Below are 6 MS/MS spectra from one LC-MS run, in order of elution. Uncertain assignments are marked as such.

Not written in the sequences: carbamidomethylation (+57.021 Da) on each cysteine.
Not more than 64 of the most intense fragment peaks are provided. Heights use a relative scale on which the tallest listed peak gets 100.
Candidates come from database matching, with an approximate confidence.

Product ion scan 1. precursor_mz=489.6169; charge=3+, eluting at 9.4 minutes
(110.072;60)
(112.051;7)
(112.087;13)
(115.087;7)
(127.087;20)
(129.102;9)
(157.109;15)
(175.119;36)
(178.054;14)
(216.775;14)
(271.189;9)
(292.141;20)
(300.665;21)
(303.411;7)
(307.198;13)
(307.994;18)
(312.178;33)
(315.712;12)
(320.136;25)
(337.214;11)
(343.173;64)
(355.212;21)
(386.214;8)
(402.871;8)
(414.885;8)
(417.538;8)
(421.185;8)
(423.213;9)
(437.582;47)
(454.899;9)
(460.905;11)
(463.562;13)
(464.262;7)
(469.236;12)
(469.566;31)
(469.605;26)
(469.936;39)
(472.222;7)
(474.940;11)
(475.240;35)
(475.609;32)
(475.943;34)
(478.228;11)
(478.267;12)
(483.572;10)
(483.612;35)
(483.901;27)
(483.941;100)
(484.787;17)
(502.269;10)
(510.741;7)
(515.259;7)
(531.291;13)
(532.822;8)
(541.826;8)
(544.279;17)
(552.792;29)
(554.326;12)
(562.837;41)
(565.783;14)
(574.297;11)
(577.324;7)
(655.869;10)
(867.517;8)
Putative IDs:
1) RADTRPIAGTRPR | 50%
Neutral mass: 1465.829 Da
Interpreted peaks:
- y1, 175.119
- y8, 867.517
- y10^2, 562.837
- y12^2, 655.869
- y12^3, 437.582
- b3, 343.173
- b5^2, 300.665
- y1-18, 157.109
- y10-17^2, 554.326
- p-18^3, 483.612
- p-17^3, 483.941
- int TRP, 355.212
- int AGTR, 386.214
- Imm-R-17, 112.087

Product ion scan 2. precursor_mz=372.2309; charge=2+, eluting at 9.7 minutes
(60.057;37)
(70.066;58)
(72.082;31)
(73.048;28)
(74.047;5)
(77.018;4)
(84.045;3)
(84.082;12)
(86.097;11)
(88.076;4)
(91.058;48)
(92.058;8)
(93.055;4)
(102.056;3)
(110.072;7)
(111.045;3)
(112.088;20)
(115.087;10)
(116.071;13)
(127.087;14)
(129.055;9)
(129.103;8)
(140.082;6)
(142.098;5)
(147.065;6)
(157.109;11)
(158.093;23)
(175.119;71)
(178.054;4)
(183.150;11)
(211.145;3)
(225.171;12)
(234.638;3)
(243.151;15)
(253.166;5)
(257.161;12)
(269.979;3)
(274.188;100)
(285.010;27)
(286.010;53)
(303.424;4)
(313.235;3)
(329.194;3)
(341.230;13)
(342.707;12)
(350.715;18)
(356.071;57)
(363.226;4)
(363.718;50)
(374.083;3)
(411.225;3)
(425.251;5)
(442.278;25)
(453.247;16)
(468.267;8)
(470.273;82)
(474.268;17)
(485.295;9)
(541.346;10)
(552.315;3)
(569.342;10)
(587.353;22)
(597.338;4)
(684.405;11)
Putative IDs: unidentified
Neutral mass: 742.447 Da

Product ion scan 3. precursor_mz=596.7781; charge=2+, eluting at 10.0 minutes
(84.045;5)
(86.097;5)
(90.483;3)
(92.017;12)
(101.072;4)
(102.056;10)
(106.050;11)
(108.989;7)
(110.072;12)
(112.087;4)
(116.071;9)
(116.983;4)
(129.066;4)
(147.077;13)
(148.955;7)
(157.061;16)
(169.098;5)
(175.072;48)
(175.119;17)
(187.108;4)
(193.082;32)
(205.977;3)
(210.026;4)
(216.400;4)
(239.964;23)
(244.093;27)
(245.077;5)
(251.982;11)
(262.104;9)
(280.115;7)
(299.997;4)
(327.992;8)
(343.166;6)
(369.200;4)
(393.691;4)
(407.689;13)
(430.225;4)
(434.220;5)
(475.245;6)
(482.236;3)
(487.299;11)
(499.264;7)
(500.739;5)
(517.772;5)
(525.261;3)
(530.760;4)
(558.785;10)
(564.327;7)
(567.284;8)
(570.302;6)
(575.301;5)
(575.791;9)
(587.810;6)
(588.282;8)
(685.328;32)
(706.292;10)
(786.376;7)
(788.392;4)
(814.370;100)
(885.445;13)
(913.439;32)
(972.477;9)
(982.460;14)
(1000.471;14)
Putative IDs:
1) AARAEADEVSSS | 98%
Explained intensity: 56%
Taxon: Candidatus Nitrospira
Neutral mass: 1191.542 Da
Interpreted peaks:
- y1, 106.050
- y2, 193.082
- y3, 280.115
- b5, 499.264
- b6, 570.302
- b7, 685.328
- b7^2, 343.166
- b8, 814.370
- b8^2, 407.689
- b9, 913.439
- b10, 1000.471
- b10^2, 500.739
- y2-18, 175.072
- y3-18, 262.104
- b5-17, 482.236
- b10-18, 982.460
- a8, 786.376
- a9, 885.445
- a10, 972.477
- int VS-18, 169.098
- int VS, 187.108
- int DE, 245.077
- Imm-E-18, 84.045
- Imm-E, 102.056
- Imm-R-17, 112.087

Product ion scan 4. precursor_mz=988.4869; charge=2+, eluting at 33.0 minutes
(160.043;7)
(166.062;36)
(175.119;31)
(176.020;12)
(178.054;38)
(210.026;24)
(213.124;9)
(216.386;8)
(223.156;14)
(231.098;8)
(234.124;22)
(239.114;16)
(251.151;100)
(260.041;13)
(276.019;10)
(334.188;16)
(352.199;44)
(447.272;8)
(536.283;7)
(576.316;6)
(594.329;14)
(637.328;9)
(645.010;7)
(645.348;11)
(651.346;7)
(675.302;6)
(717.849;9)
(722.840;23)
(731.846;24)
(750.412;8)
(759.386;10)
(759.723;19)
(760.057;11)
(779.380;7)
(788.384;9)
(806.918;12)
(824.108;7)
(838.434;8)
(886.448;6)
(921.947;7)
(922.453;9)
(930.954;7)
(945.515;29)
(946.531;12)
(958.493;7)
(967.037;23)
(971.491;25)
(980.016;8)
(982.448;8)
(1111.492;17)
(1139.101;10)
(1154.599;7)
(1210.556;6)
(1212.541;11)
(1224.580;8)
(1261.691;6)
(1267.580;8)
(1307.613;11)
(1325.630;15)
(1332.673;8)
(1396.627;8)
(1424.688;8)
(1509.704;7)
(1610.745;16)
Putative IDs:
1) IHTIEGVEETDTHIVADP | 99%
Explained intensity: 38%
Taxon: Candidatus Nitrospira
Neutral mass: 1974.959 Da
Interpreted peaks:
- y2, 231.098
- b2, 251.151
- b3, 352.199
- b5, 594.329
- b6, 651.346
- b7, 750.412
- b11, 1224.580
- b12, 1325.630
- b13^2, 731.846
- b14^2, 788.384
- b17^2, 930.954
- b3-18, 334.188
- b4-18, 447.272
- b5-18, 576.316
- b12-18, 1307.613
- b13-18^2, 722.840
- b14-18^2, 779.380
- b17-18^2, 921.947
- a2, 223.156
- b17-18^2+i, 922.453

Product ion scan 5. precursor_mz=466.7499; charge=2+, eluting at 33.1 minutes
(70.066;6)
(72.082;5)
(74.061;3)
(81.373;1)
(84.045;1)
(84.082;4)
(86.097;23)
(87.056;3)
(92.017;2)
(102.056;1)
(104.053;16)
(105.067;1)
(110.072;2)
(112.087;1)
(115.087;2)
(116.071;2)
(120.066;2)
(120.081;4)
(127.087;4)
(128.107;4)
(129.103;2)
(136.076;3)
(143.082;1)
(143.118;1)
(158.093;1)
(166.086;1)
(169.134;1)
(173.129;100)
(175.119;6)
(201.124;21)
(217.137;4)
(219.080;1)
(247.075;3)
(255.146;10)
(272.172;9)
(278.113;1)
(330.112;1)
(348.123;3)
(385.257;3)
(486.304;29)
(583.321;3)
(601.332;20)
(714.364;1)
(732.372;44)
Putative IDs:
1) SIMDTLPR | 98%
Explained intensity: 85%
Taxon: Candidatus Nitrospira
Neutral mass: 931.485 Da
Interpreted peaks:
- y1, 175.119
- y2, 272.172
- y3, 385.257
- y4, 486.304
- y5, 601.332
- y6, 732.372
- b2, 201.124
- y1-17, 158.093
- y2-17, 255.146
- y5-18, 583.321
- y6-18, 714.364
- a2, 173.129
- int MD-28, 219.080
- int MD, 247.075
- int MDT-18, 330.112
- int MDT, 348.123
- Imm-P, 70.066
- Imm-T, 74.061
- Imm-L/I, 86.097
- Imm-M, 104.053
- Imm-R-17, 112.087

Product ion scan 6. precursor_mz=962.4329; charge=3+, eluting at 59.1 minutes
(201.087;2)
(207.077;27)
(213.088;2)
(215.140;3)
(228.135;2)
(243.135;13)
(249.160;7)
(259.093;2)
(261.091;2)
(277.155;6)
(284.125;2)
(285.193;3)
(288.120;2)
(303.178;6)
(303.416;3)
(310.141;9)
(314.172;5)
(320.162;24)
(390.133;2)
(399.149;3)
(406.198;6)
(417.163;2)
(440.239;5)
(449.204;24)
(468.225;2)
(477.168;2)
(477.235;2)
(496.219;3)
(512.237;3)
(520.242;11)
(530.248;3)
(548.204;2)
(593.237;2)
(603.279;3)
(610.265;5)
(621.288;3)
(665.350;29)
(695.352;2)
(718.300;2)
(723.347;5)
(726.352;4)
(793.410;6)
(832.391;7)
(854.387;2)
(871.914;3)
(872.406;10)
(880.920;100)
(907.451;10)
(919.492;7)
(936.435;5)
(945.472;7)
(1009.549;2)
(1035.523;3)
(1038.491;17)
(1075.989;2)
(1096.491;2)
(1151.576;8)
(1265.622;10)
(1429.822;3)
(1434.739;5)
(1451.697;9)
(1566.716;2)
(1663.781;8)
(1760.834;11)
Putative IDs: no reliable match
Neutral mass: 2884.277 Da

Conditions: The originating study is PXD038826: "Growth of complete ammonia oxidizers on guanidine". Source organism: Candidatus Nitrospira inopinata. Proteomics of the comammox bacterium Nitrospira inopinata grown on guanidine or ammonium as sole substrate. The design compares protein expression between the two substrate treatments, with replicate cultures. Proteins were proteolysed with trypsin. Instrument and fragmentation method: Q Exactive HF, HCD.